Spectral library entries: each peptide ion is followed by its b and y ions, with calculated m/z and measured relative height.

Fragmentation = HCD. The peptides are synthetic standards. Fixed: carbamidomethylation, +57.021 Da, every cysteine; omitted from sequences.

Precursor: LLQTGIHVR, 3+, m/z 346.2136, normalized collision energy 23
175.119 : 227 y1, 206.127 : 272 y3^2+, 227.175 : 409 b2, 262.669 : 45 y4^2+
274.187 : 272 y2, 291.180 : 182 y5^2+, 341.703 : 590 y6^2+, 405.733 : 818 y7^2+
411.246 : 772 y3, 462.275 : 999 y8^2+, 524.330 : 91 y4, 581.352 : 681 y5
682.399 : 954 y6, 810.458 : 45 y7

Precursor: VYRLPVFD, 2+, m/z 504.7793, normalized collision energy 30
134.045 : 140 y1, 263.139 : 110 b2, 266.666 : 40 b4^2+, 281.113 : 450 y2
315.192 : 250 b5^2+, 364.726 : 30 b6^2+, 419.240 : 80 b3, 438.261 : 20 b7^2+
477.234 : 30 y4, 532.324 : 110 b4, 629.377 : 60 b5, 728.445 : 999 b6
746.420 : 70 y6, 875.514 : 100 b7, 909.483 : 50 y7

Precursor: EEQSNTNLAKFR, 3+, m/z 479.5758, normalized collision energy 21
259.092 : 60 b2, 317.705 : 20 y5^2+, 322.187 : 30 y2, 374.727 : 60 y6^2+
425.251 : 200 y7^2+, 482.272 : 280 y8^2+, 521.319 : 30 y4, 525.788 : 999 y9^2+
589.817 : 390 y10^2+